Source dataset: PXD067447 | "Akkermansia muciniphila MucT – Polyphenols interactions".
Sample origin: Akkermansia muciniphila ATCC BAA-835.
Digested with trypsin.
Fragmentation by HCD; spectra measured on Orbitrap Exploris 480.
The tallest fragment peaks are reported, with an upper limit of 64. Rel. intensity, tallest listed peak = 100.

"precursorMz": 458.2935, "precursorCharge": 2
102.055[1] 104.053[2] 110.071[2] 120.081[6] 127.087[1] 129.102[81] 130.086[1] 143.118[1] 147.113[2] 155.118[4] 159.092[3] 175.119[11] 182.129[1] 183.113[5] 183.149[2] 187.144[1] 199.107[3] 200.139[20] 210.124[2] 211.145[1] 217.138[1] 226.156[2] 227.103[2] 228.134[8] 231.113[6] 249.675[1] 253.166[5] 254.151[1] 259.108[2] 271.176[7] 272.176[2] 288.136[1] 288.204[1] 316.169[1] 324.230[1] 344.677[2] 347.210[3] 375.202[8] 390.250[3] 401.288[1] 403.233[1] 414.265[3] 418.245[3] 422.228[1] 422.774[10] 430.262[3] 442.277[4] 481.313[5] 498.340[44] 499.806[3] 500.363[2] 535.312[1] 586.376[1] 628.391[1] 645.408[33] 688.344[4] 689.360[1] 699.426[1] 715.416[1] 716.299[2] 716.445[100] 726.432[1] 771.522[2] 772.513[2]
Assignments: {"y1 +R": 175.119, "y2 +L": 288.204, "y3 +I": 401.288, "y4 +P": 498.340, "y4^2": 249.675, "y5 +F": 645.408, "y6 +A": 716.445, "y7^2 +K": 422.774, "b2 +AK": 200.139, "b3 +A": 271.176, "b4 +F": 418.245, "y4-17": 481.313, "y7-17^2": 414.265, "b2-18": 182.129, "b2-17": 183.113, "b3-18": 253.166, "b3-17": 254.151, "a4": 390.250, "int. PI-28": 183.149, "int. PI": 211.145, "int. PIL": 324.230, "int. KAF": 347.210, "imm F": 120.081}
Interpretation: AKAFPILR (confidence 0.99)
Precursor error: +2.5 ppm
Share of listed intensity explained: 61%
Backbone bonds with an ion: 7 of 7
Protein: 4Fe-4S ferredoxin iron-sulfur binding domain protein (Amuc_0984, B2UQS8)
Position in protein: 108-115
Taxon: Akkermansia muciniphila
Measured neutral mass: 914.572 Da
Residues whose order the peaks leave open: none